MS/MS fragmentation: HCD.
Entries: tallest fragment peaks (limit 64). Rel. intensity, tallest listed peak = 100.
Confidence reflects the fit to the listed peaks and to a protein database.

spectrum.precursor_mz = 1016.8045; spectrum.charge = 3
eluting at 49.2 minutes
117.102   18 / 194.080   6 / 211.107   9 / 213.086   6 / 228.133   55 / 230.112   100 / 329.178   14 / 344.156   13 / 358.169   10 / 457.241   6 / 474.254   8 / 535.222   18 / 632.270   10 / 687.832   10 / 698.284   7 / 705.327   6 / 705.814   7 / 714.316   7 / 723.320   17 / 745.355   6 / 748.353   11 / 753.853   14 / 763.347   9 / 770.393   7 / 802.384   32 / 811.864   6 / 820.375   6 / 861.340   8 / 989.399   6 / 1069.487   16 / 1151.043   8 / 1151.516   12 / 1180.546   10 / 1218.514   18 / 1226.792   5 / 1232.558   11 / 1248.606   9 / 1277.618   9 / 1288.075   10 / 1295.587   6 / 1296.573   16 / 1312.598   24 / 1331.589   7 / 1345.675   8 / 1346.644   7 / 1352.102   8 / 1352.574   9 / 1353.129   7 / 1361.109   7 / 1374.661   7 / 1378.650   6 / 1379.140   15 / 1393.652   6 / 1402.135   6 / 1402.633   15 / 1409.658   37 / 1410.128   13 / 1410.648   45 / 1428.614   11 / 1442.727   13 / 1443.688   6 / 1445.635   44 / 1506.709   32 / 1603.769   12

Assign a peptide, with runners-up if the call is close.
VQTQQYYPHGENPPPPGFIM[Oxidation]HGNVNPN [99%]

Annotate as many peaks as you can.
y2+	230.112
b2+	228.133
b12+	1445.635
y13+	1409.658
y14+	1506.709
y15++	802.384
y12+	1312.598
int(PHGEN)	535.222
b12++	723.320
y23++	1296.573
y20++	1069.487
y25-NH3++	1402.633
y14++	753.853
b3+	329.178
y3+	344.156
b25++	1410.128
y15+	1603.769
y22++	1232.558
b12-NH3+	1428.614
b6+	748.353
int(PHGENP)	632.270
int(QTQ)	358.169
y23-NH3++	1288.075
y12-CH4SO+	1248.606
b2-NH3+	211.107
b13-NH3++	763.347
y21++	1151.043
y24-NH3++	1352.102
b11+	1331.589
b12-H2O++	714.316
b24++	1353.129
y13++	705.327
y12-NH3+	1295.587
y25-H2O++	1402.135
y14-NH3++	745.355
b4+	457.241
y2-NH3+	213.086
b14-NH3++	811.864
b14++	820.375